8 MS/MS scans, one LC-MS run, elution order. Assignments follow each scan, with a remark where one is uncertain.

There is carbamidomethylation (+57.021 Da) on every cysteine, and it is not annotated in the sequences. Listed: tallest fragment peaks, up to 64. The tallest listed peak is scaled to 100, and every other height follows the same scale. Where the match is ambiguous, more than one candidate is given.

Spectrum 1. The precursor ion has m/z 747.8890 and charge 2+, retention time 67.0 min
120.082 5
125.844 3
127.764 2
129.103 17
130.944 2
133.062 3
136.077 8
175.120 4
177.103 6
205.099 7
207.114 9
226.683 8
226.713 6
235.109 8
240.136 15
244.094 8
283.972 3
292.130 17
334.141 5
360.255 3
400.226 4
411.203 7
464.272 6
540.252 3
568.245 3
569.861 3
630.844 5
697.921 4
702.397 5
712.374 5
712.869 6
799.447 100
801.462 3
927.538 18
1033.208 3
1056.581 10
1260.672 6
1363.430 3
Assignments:
120.082 Imm-F
136.077 Imm-Y
175.120 y1
177.103 int GF-CO
205.099 int GF
207.114 a2
235.109 b2
292.130 b3
334.141 int GFE
400.226 y7²⁺
464.272 y8²⁺
568.245 b5
630.844 y11²⁺
702.397 y6
712.374 y12²⁺
712.869 y12²⁺ isotope
799.447 y7
927.538 y8
1056.581 y9
1260.672 y11
Possible sequences:
1. AYGFEKPSAIQQR | 99%

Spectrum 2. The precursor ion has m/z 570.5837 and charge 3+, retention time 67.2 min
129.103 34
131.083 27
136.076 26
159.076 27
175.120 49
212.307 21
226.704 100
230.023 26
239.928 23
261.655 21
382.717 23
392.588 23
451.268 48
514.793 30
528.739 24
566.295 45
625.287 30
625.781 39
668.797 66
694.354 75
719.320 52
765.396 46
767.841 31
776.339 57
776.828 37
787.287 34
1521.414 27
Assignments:
131.083 a2
136.076 Imm-Y
159.076 b2
175.120 y1
451.268 y3
566.295 y4
625.287 y11²⁺
668.797 y12²⁺
694.354 y6
719.320 y13²⁺
765.396 y7
776.339 y14²⁺
Possible sequences:
1. GTNTSSPYDAGADYLR and a sodium ion in place of a proton (+21.982 Da), position not fixed by the fragments | 90%

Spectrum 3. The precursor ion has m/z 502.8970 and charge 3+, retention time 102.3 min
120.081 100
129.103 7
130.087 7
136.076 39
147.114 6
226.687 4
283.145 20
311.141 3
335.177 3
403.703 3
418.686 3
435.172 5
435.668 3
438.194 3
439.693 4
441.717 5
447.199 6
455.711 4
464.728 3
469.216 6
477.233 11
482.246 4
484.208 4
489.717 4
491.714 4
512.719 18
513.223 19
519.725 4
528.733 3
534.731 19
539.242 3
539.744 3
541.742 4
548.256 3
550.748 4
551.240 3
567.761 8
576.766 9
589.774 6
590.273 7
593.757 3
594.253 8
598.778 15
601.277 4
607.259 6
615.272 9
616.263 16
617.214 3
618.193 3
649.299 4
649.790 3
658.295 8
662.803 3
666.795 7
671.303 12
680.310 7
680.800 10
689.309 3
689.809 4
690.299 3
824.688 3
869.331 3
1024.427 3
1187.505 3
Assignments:
120.081 Imm-F
129.103 y1-H2O
130.087 y1-NH3
136.076 Imm-Y
147.114 y1
283.145 a2
311.141 b2
335.177 y3
435.172 y7²⁺
482.246 y4
491.714 y8²⁺
513.223 b8²⁺
539.242 y9-H2O²⁺
539.744 y9-NH3²⁺
548.256 y9²⁺
589.774 y10-H2O²⁺
590.273 y10-NH3²⁺
598.778 y10²⁺
615.272 b10²⁺
617.214 y5-H2O
618.193 y5-NH3
671.303 y11-H2O²⁺
680.310 y11²⁺
680.800 b11²⁺
869.331 y7
Possible sequences:
1. FYTLIPHDFGMK with a calcium ion in place of two protons (+37.947 Da) (unlocalised) | 90%

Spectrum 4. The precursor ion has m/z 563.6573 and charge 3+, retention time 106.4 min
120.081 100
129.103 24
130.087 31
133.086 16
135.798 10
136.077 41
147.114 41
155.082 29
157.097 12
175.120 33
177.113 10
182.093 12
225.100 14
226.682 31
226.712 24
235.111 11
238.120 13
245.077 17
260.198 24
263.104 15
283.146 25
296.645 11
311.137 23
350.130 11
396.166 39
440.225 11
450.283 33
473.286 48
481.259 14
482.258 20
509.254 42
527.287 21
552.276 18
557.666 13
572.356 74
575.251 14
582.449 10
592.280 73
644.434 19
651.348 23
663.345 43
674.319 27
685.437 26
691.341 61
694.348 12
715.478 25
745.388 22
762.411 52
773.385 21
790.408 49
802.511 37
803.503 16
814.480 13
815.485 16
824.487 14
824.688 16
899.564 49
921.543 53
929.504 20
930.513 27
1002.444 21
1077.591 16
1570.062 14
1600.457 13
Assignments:
129.103 y1-H2O
130.087 y1-NH3
147.114 y1
182.093 b2-H2O
260.198 y2
311.137 b3-NH3
450.283 y9²⁺
527.287 int PSASAL
557.666 p-H2O³⁺
575.251 b5-NH3
592.280 b5
644.434 y6
663.345 a6
674.319 b6-NH3
691.341 b6
715.478 y7
773.385 b7-NH3
790.408 b7
802.511 y8
899.564 y9
Possible sequences:
1. QAQIEVVPSASALIIK plus a sodium ion in place of a proton (+21.982 Da), site not determined | 90%

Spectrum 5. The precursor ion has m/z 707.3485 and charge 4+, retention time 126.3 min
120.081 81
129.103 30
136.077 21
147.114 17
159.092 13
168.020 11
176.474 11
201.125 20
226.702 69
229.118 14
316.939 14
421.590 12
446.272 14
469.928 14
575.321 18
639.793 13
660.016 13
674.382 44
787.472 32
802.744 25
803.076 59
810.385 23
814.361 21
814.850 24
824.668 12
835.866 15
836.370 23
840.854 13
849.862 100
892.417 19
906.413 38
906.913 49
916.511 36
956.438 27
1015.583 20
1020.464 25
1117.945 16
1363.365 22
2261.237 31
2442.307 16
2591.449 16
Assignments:
120.081 Imm-F
129.103 y1-H2O
147.114 y1
201.125 int SL
229.118 int EV
446.272 y4
575.321 y5
674.382 y6
787.472 y7
840.854 b16-H2O²⁺
849.862 b16²⁺
906.413 b17²⁺
906.913 b17²⁺ isotope
916.511 y8
1015.583 y9
1020.464 b19²⁺
Possible sequences:
1. SGFEPASLKEEVGEEAIVELVENGKK with a calcium ion in place of two protons (+37.947 Da); the site is not settled | 40%
2. something unlisted | 60%

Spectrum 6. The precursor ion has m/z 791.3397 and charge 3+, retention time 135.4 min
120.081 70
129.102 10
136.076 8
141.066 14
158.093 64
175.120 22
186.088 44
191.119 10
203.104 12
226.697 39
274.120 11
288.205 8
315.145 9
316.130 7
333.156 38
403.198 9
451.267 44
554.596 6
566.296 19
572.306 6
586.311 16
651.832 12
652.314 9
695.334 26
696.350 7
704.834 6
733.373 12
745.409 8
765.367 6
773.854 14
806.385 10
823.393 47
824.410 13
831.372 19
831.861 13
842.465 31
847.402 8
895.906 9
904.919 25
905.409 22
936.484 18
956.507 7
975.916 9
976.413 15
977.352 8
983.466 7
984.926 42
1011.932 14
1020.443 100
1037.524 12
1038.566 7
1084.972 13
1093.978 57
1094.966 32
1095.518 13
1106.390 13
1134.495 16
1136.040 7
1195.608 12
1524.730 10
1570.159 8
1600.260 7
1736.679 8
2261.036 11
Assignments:
120.081 Imm-F
136.076 Imm-Y
158.093 a2
175.120 y1
186.088 b2
288.205 y2
315.145 b3-H2O
316.130 b3-NH3
333.156 b3
403.198 y6-H2O²⁺
451.267 y3
566.296 y4
695.334 y5
773.854 y13²⁺
806.385 y6-NH3
823.393 y6
831.372 y14²⁺
895.906 y15-H2O²⁺
904.919 y15²⁺
936.484 y7
975.916 y16-H2O²⁺
976.413 y16-NH3²⁺
977.352 b8
984.926 y16²⁺
1011.932 y17-NH3²⁺
1020.443 y17²⁺
1037.524 y8
1084.972 y18-H2O²⁺
1093.978 y18²⁺
1106.390 b9
1195.608 y10
Possible sequences:
1. NAFACFDEEATGTIQEDYLR, carrying a sodium ion in place of a proton (+21.982 Da) at an undetermined site | 90%

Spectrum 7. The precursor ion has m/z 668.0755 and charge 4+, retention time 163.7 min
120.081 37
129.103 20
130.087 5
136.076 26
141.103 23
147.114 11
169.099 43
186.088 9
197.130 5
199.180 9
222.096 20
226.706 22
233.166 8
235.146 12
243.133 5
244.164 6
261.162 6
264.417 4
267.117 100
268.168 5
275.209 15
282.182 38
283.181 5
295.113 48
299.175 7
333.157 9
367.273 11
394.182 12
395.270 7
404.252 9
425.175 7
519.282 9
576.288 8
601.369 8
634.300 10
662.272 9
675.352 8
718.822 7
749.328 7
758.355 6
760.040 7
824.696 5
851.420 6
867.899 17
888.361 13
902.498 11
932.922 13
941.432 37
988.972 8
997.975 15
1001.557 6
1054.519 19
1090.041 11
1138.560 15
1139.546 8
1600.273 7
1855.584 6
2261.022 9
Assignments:
120.081 Imm-F
129.103 y1-H2O
130.087 y1-NH3
136.076 Imm-Y
141.103 int PA-CO
147.114 y1
169.099 int PA
186.088 int GQ
197.130 int VP
233.166 int IF-CO
261.162 int IF
267.117 a2
268.168 int VPA
275.209 y2
282.182 int PAL
295.113 b2
299.175 int GQL
333.157 int FGQ
394.182 b3
395.270 int PALI
404.252 y3
519.282 y4
634.300 y5
662.272 y11²⁺
675.352 b6
718.822 y12²⁺
867.899 y15²⁺
932.922 y16-NH3²⁺
941.432 y16²⁺
988.972 y17-H2O²⁺
997.975 y17²⁺
1054.519 y18²⁺
1090.041 y19²⁺
1138.560 y20²⁺
Possible sequences:
1. MYVPALIFGQLLTSSNYDDDEKK, carrying a sodium ion in place of a proton (+21.982 Da) at an undetermined site | 90%

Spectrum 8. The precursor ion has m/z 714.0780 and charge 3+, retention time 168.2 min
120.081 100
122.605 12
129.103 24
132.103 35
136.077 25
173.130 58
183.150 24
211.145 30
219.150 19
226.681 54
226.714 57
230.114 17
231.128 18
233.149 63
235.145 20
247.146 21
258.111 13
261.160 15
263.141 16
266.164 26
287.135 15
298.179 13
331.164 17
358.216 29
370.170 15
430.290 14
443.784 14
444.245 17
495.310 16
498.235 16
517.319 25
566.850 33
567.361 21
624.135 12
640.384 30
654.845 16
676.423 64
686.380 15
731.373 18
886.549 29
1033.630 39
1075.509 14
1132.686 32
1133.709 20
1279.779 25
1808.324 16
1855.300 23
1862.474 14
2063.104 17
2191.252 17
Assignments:
120.081 Imm-F
132.103 y1
183.150 int IP-CO
211.145 int IP
219.150 int FV-CO
230.114 int TGA
233.149 y2
247.146 int FV
261.160 int LF
266.164 b2
287.135 int GTGA
298.179 int PSL
331.164 int TGAT
358.216 int PLF
443.784 b8²⁺
444.245 y5-H2O
517.319 b9²⁺
566.850 b10²⁺
640.384 b11²⁺
676.423 b6
886.549 b8
1033.630 b9
1132.686 b10
1279.779 b11
Possible sequences:
1. KHPSLIPLFVFIGTGATGATL | 90%

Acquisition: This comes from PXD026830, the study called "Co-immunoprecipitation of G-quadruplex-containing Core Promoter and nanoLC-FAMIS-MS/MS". The sample originates from Homo sapiens. Sample conditions: strain: HEK293T; material: nuclear extract; extract: pull-down with biotinylated G4-containing core promoter DNA; treatment: vehicle (DMSO). The proteins were cleaved with trypsin. Fragmentation: HCD; instrument: Orbitrap Exploris 480.